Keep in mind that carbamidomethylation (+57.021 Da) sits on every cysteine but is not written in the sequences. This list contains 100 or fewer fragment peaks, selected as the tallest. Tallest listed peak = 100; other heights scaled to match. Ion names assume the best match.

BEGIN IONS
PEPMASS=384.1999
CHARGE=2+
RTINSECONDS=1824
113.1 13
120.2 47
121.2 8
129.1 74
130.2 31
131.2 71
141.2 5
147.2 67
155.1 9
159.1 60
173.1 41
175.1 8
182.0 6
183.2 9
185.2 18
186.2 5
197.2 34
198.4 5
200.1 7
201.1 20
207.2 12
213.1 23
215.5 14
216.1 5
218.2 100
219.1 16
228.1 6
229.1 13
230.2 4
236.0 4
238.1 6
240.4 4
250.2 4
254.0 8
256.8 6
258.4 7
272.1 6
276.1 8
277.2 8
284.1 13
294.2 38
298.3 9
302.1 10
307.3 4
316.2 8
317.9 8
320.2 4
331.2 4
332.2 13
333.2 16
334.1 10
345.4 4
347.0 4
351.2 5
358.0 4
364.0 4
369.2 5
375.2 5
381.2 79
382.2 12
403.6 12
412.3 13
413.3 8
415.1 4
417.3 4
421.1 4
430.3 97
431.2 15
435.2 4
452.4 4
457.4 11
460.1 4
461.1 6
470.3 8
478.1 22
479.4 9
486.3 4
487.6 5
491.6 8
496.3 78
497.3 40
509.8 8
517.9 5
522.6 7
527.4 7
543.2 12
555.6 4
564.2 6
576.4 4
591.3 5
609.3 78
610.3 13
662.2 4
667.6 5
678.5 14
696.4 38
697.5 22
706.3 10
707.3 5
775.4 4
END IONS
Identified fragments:
147.2 → y_1
294.2 → y_2
381.2 → y_3
496.3 → y_4
609.3 → y_5
696.4 → y_6
159.1 → b_2
272.1 → b_3
129.1 → y_1-H2O
276.1 → y_2-H2O
591.3 → y_5-H2O
369.2 → b_4-H2O
131.2 → a_2
120.2 → Imm-F
382.2 → y_3 isotope
610.3 → y_5 isotope
697.5 → y_6 isotope
Leading candidate: ASLDSFK
ID confidence: confident, 99%
Close rivals: none found
Elemental formula: C34H54N8O12
Monoisotopic mass: 766.3861 Da
Explained intensity: 42%
Bonds covered: 6 of 6
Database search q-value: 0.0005
Order taken from the database: none

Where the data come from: Source species: Methylorubrum extorquens PA1. The sample: strain: PA1; material: bacterial cells. Proteins were proteolysed with trypsin. Setup: Orbitrap Fusion, HCD. Fragment m/z values are accurate only to about 0.5.